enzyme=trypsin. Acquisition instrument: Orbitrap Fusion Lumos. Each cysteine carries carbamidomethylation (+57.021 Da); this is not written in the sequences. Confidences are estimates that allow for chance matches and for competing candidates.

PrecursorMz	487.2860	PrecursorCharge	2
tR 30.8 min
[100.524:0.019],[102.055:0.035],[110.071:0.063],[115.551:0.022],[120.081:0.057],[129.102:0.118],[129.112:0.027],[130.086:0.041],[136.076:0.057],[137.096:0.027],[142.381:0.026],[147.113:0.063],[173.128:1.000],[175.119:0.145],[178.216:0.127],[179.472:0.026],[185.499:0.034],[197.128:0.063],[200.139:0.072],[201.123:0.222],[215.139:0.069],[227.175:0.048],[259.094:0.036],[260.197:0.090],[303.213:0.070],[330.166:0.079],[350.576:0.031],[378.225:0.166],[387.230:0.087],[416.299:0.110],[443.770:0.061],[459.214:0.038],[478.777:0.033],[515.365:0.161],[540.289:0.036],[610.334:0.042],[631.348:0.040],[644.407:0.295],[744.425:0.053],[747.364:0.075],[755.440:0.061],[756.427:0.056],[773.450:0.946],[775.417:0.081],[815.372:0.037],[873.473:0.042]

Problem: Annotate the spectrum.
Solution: 175.119 [y1 +R], 303.213 [y2 +K], 416.299 [y3 +I], 515.365 [y4 +V], 644.407 [y5 +E], 773.450 [y6 +E], 387.230 [y6^2], 443.770 [y7^2 +I], 201.123 [b2 +SI], 330.166 [b3 +E], 755.440 [y6-18], 756.427 [y6-17], 378.225 [y6-18^2], 173.128 [a2], 478.777 [precursor-17^2], 259.094 [int EE], 102.055 [immonium E], 129.112 [immonium R]

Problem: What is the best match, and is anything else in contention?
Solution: SIEEVIKR [99%]

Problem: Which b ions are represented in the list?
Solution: b2 and b3.

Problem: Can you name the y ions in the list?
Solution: y1, y2, y3, y4, y5, y6 and y7.

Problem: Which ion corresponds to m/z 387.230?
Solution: The ion y6^2 gives the peak at m/z 387.230; it corresponds to the last 6 residues (EEVIKR), charge 2+.

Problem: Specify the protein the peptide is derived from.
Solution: Retinaldehyde dehydrogenase 3 (ALDH1A3, P47895), residues 424 to 431.